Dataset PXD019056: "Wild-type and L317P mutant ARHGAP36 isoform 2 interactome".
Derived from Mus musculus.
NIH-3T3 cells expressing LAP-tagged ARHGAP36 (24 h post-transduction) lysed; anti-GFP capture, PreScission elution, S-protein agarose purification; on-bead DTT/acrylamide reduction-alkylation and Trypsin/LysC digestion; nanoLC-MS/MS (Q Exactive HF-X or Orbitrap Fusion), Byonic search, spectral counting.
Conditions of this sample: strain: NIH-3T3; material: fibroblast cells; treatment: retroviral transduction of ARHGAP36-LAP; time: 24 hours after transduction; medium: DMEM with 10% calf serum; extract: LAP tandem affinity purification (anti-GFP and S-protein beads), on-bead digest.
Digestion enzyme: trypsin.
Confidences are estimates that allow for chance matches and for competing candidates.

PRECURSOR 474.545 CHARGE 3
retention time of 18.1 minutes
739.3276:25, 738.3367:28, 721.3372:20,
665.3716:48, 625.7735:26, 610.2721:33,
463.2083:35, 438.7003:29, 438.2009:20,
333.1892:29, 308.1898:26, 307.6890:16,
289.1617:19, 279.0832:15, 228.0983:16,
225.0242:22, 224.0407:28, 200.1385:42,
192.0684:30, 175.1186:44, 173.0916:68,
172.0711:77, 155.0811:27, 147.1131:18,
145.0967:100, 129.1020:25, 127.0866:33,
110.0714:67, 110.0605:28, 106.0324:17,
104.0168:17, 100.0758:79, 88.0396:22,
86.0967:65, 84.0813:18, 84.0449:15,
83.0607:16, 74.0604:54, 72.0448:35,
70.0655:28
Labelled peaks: 74.06 is T immonium | 84.04 is E-H2O immonium | 110.07 is H immonium | 145.10 is a2 | 155.08 is b2-H2O | 173.09 is b2 | 175.12 is y1 | 289.16 is y3 | 438.20 is y7++ | 463.21 is y4 | 610.27 is y5 | 738.34 is y6
Possible identities:
  ATSGTEHQFC(pam)GGR (prob. 0.99)
Elemental formula: C57H88N20O21S; Monoisotopic mass: 1420.6154 Da; Matched intensity: 38%; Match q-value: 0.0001; Protein match: Procollagen C-endopeptidase enhancer 1 (Pcolce, Q61398); Protein's organism: Mus musculus; Stretches of unproven order: A1-T2, S3-E6